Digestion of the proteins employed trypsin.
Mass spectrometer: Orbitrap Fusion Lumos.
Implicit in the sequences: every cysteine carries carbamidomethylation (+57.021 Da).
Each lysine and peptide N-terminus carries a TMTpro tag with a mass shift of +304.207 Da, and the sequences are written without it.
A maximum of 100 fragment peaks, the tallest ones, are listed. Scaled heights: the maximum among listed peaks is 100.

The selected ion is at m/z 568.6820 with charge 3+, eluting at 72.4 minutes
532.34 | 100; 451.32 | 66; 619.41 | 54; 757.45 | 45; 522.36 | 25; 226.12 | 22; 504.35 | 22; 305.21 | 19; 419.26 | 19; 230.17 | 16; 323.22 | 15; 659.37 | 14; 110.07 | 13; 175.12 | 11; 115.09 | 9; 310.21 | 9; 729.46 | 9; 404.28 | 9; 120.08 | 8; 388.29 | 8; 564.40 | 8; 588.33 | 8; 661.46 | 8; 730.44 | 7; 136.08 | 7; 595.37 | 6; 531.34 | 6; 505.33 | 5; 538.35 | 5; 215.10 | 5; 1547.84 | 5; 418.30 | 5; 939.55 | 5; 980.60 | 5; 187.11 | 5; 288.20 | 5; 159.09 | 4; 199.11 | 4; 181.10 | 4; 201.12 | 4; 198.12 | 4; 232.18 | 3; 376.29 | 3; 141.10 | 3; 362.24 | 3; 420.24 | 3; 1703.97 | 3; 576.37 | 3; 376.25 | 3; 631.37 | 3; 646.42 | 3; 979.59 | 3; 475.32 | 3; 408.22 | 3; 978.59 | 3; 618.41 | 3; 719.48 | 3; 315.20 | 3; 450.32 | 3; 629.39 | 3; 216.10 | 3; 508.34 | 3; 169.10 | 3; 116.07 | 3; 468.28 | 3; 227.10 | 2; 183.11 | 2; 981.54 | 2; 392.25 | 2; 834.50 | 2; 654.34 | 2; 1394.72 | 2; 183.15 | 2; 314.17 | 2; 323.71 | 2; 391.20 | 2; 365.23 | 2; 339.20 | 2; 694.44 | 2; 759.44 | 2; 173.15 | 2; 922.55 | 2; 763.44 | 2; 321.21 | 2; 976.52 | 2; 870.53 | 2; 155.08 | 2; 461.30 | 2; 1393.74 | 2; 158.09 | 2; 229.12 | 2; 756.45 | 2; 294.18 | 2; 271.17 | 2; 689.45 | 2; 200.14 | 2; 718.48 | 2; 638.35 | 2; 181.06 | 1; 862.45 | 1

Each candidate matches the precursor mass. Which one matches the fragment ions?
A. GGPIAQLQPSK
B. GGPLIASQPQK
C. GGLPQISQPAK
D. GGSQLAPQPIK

Answer: C (GGLPQISQPAK).

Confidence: very strong, 99%
Interpreted peaks:
mz,ion
141.10,internal PA-CO
169.10,internal PA
183.11,internal IS-H2O
198.12,internal PQ-CO
201.12,internal IS
216.10,internal SQ
226.12,internal PQ
305.21,intact tag
310.21,y3++
339.20,internal LPQ
362.24,b1
419.26,b2
451.32,y1
504.35,a3
505.33,y2-NH3
522.36,y2
532.34,b3
619.41,y3
629.39,b4
729.46,y4-H2O
730.44,y4-NH3
757.45,b5
834.50,y5
870.53,b6
939.55,b7-H2O